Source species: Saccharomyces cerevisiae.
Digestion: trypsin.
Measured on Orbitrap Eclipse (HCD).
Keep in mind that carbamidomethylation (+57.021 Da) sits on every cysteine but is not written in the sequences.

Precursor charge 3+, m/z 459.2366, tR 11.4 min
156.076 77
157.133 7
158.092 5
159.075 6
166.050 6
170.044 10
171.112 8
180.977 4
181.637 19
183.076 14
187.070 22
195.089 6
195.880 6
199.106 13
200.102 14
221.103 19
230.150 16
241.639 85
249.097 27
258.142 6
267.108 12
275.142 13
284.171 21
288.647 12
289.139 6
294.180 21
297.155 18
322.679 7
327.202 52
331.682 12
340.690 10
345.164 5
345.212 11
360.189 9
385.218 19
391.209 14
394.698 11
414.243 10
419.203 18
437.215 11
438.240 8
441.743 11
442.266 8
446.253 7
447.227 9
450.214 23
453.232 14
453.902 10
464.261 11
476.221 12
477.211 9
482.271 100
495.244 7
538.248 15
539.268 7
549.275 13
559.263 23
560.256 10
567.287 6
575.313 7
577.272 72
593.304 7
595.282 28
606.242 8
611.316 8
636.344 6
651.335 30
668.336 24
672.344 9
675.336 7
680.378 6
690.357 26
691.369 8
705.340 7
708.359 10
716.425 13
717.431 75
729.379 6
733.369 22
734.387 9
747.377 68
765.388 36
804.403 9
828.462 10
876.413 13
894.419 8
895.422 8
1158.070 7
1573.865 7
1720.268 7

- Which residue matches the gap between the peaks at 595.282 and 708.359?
  Difference 113.077, in line with leucine or isoleucine (L/I) (residue mass 113.084).

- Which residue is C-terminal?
  Histidine (H)

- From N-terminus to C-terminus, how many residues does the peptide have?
  Its length is 13 residues.

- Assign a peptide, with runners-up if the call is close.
  #1 EGLHGTLGEPTKH: high

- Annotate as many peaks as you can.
  156.076,y1
159.075,a2
171.112,internal GL
187.070,b2
195.089,internal HG
199.106,internal PT
230.150,internal TK
241.639,y4(2+)
284.171,y2
289.139,b6-H2O(2+)
297.155,y5-H2O(2+)
327.202,internal PTK
385.218,y3
391.209,y7(2+)
419.203,b4-H2O
437.215,b4
441.743,y8(2+)
453.232,p-H2O(3+)
464.261,y4-H2O
476.221,b5-H2O
482.271,y4
567.287,a6
577.272,b6-H2O
593.304,y5-H2O
595.282,b6
611.316,y5
668.336,y6
690.357,b7-H2O
708.359,b7
747.377,b8-H2O
765.388,b8
876.413,b9-H2O
894.419,b9
895.422,b9 M+1

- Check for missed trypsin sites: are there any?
  missed=1; after K12.

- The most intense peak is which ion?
  It is y4 at m/z 482.271: the last 4 residues (PTKH), charge 1+.

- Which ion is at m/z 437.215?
  What appears at m/z 437.215 is b4, namely the first 4 residues (EGLH), charge 1+.